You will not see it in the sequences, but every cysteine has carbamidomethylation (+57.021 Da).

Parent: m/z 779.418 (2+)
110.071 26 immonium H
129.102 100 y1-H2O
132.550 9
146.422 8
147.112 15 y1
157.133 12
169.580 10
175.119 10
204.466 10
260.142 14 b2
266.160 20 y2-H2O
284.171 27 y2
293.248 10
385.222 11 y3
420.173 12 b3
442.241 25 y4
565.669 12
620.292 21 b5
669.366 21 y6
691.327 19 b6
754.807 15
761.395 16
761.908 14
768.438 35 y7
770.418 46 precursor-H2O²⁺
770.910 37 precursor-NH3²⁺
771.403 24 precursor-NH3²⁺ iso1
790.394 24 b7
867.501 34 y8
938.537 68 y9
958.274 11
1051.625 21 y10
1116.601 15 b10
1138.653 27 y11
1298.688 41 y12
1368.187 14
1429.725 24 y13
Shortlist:
#1 KMCSLAVVNLGTHK: 99%
Mods: only the fixed ones; Formula: C66H116N20O19S2; Calculated monoisotopic mass: 1556.8167 Da; Backbone bonds with an ion: 12 of 13; Protein match: Gem-associated protein 4 (GEMIN4, P57678); Protein positions: 563-576; Observed mass: 1556.821 Da; Residues whose order the peaks leave open: N9-L10

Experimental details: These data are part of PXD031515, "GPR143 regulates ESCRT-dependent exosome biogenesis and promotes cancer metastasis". The origin of the sample is Homo sapiens. Instrument | Q Exactive.